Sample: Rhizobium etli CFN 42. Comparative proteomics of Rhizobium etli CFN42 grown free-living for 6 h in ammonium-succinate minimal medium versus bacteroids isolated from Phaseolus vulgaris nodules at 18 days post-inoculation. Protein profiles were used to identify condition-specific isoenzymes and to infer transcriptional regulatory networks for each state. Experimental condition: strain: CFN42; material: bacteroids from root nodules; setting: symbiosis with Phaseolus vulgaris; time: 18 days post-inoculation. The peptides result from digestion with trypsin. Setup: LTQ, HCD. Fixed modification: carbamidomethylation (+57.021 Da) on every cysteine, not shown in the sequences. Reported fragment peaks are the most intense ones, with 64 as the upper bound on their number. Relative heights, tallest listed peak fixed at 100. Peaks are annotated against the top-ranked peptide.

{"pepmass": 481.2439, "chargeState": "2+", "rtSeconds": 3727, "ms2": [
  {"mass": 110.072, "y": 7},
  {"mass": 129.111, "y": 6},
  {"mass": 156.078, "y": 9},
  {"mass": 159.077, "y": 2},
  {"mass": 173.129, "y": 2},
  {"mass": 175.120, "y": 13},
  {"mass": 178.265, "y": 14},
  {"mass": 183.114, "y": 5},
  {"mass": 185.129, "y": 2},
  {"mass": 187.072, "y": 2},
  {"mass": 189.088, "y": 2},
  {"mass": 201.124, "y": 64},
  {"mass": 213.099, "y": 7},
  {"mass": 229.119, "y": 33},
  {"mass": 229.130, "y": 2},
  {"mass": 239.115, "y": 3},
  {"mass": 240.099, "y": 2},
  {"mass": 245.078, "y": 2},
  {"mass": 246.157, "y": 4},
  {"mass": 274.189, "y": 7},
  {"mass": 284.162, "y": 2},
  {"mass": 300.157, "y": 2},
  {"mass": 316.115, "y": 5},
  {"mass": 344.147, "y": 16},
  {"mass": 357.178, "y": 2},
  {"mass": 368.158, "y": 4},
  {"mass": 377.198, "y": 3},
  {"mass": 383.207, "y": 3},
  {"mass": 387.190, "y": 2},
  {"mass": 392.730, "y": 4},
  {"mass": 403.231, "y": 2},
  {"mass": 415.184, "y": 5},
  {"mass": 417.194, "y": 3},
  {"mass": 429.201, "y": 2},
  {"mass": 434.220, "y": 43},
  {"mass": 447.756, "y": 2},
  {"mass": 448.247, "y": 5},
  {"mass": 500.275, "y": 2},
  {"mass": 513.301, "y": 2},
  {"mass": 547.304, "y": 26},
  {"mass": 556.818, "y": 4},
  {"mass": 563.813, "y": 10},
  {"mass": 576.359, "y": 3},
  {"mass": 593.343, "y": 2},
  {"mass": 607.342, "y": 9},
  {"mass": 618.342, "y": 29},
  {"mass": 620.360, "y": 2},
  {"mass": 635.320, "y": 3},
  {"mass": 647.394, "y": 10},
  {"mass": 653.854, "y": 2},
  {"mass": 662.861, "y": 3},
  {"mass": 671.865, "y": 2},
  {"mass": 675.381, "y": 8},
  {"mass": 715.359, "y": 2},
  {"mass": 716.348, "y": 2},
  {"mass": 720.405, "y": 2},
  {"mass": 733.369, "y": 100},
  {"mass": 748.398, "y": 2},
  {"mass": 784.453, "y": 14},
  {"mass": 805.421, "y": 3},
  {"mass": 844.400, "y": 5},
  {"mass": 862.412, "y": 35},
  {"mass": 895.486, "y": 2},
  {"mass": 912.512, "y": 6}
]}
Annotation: 175.12 [y1 +R], 246.16 [y2 +A], 377.20 [y3 +M], 434.22 [y4 +G], 547.30 [y5 +L], 618.34 [y6 +A], 733.37 [y7 +D], 862.41 [y8 +E], 229.12 [b2 +VE], 344.15 [b3 +D], 415.18 [b4 +A], 229.13 [y2-NH3], 417.19 [y4-NH3], 715.36 [y7-H2O], 716.35 [y7-NH3], 844.40 [y8-H2O], 201.12 [a2], 387.19 [a4], 159.08 [DA-CO internal], 185.13 [AL internal], 187.07 [DA internal], 245.08 [ED internal], 300.16 [DAL internal], 316.12 [EDA internal], 357.18 [DALG internal], 429.20 [EDAL internal]
Putative peptide: VEDALGMAR
P(correct): 99%
Molecular formula: C39H68N12O14S
Monoisotopic mass: 960.4699 Da
Error: +3.5 ppm
Cleavages seen: 8 of 8
Protein: Malate synthase G (glcB, Q2KE51)
Residues: 412-420
Organism: Rhizobium etli
Residues whose order the peaks leave open: none